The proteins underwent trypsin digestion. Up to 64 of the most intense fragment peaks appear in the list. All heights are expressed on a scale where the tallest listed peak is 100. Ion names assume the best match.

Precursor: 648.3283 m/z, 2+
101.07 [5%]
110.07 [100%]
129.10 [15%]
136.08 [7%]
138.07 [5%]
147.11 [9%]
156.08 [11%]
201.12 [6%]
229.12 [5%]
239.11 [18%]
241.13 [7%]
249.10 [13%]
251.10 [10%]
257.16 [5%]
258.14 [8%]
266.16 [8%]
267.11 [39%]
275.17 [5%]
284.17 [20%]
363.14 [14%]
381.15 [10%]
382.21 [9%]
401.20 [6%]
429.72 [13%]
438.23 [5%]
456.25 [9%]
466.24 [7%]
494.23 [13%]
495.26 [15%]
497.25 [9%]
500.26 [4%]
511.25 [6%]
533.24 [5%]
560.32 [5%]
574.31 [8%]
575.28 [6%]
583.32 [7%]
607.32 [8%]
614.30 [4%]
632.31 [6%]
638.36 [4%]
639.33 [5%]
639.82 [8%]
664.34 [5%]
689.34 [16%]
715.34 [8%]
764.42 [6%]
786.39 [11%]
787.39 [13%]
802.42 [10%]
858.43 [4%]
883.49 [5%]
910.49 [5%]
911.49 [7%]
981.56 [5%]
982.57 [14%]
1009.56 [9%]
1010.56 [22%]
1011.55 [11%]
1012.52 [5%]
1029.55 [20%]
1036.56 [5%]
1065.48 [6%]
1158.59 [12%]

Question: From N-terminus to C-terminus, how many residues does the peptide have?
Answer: A total of 11 residues.

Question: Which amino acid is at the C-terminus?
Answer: Lysine, i.e. K.

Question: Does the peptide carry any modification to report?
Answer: No, nothing to report.

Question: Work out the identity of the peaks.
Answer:
- y1, 147.11
- y2, 275.17
- y3, 438.23
- y4, 495.26
- y5, 632.31
- y6, 689.34
- y7, 802.42
- y9, 1029.55
- y10, 1158.59
- b2, 267.11
- b3, 381.15
- b4, 494.23
- b5, 607.32
- b6, 664.34
- b7^2, 401.20
- b8, 858.43
- b8^2, 429.72
- b9^2, 511.25
- b10^2, 575.28
- y1-H2O, 129.10
- y2-H2O, 257.16
- y2-NH3, 258.14
- y9-NH3, 1012.52
- b2-H2O, 249.10
- b3-H2O, 363.14
- a2, 239.11
- a4, 466.24
- precursor-H2O^2, 639.33
- precursor-NH3^2, 639.82
- imm Q, 101.07
- imm H, 110.07
- imm Y, 136.08

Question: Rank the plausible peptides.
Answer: HENIIGHGYQK
Match probability: 99%
Next best: none

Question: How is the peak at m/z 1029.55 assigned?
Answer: What appears at m/z 1029.55 is y9, namely the last 9 residues (NIIGHGYQK), charge 1+.

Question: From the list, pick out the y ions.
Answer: y1, y2, y3, y4, y5, y6, y7, y9 and y10.

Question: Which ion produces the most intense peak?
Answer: Peak at m/z 110.07, assigned imm H: the immonium ion of histidine.

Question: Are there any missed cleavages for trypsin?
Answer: Missed sites: 0.